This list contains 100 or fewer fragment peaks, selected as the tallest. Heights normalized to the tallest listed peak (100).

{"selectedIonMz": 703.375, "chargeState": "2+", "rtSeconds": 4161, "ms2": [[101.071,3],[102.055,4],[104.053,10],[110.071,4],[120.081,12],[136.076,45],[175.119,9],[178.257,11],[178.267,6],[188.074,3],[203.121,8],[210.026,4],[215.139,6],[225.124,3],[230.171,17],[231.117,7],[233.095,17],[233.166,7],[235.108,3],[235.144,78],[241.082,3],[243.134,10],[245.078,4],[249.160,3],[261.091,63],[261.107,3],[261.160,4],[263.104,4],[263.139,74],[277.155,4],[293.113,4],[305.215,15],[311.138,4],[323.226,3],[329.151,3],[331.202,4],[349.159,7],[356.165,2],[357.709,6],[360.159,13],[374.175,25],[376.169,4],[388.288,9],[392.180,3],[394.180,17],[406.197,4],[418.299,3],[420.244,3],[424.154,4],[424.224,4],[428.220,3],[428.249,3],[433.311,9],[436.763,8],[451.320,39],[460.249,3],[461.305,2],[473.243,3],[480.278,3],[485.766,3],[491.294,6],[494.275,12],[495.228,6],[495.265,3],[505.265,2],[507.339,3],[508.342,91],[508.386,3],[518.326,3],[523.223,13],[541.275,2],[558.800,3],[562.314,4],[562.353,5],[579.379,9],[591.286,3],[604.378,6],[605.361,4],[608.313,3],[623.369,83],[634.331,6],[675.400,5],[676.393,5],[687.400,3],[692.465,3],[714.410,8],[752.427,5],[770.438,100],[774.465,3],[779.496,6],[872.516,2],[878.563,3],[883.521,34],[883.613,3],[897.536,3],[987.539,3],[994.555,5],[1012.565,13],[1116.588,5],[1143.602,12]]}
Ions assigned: 102.055: Imm-E, 104.053: Imm-M, 120.081: Imm-F, 136.076: Imm-Y, 203.121: int. VM-CO, 215.139: int. EL-CO, 225.124: int. EL-H2O, 231.117: int. VM, 233.095: int. ME-CO, 233.166: int. LF-CO, 235.108: int. FD-CO, 235.144: a2, 243.134: int. EL, 261.091: int. ME, 261.160: int. LF, 263.104: int. FD, 263.139: b2, 305.215: intact tag, 356.165: int. MEL-H2O, 360.159: int. VME, 374.175: int. MEL, 376.169: b3-H2O, 394.180: b3, 433.311: y1-H2O, 451.320: y1, 473.243: int. VMEL, 495.228: a4, 508.342: y2, 523.223: b4, 605.361: y3-H2O, 623.369: y3, 752.427: y4-H2O, 770.438: y4, 883.521: y5, 994.555: y6-H2O, 1012.565: y6, 1143.602: y7
Suggested sequence: YVMELFDGK[+304.2071], 0.99
Modifications: a TMTpro tag on K9
Theoretical neutral mass: 1404.7284 Da
Share of listed intensity explained: 75%
Protein match: Myomesin-1 (Myom1, Q62234)
Measured neutral mass: 1404.735 Da

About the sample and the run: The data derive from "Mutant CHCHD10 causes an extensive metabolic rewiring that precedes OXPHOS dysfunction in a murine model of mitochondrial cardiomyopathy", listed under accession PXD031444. Sample source (organism): Mus musculus. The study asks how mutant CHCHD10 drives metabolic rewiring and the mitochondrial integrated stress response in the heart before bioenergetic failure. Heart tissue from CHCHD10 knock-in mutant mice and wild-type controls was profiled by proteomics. The sample: material: heart. Peptides were generated by digestion with trypsin. Instrument = Orbitrap Fusion Lumos; fragmentation = HCD.